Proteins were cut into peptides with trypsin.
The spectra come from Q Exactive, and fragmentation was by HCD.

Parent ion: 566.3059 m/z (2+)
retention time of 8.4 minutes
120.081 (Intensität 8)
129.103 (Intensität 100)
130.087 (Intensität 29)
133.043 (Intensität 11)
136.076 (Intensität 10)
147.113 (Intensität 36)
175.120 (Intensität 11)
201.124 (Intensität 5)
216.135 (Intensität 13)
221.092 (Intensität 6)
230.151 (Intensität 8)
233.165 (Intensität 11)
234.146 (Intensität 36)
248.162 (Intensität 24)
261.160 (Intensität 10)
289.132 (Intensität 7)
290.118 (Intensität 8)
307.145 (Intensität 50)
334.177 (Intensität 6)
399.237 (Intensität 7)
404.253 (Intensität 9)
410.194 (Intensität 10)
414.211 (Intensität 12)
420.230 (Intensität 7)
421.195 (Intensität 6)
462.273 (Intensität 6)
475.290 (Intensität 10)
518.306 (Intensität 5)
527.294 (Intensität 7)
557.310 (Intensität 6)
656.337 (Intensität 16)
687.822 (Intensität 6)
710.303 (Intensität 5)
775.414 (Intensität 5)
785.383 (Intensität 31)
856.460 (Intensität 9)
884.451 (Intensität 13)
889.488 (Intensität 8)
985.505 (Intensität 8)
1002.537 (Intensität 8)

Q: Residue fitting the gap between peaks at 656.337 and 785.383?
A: gap=129.046; residue=glutamate (E); residue mass=129.043

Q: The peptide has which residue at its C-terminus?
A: Lysine, i.e. K.

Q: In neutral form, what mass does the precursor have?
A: 1130.597 Da, i.e. (m/z − 1.00728) × 2.

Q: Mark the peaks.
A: 147.113 y_1 +K, 248.162 y_2 +T, 399.237 b_3 +RLE, 527.294 b_4 +Q, 656.337 b_5 +E, 785.383 b_6 +E, 884.451 b_7 +V, 985.505 b_8 +T, 129.103 y_1-H2O, 130.087 y_1-NH3, 230.151 y_2-H2O, 856.460 a_7

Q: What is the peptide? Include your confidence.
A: RLEQEEVTK
Estimated probability: 99%

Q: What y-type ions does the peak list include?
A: y1 and y2.

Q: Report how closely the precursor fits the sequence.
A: That is an error of +3.6 ppm, since the calculated m/z is 566.3039.

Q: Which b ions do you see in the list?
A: b3, b4, b5, b6, b7 and b8.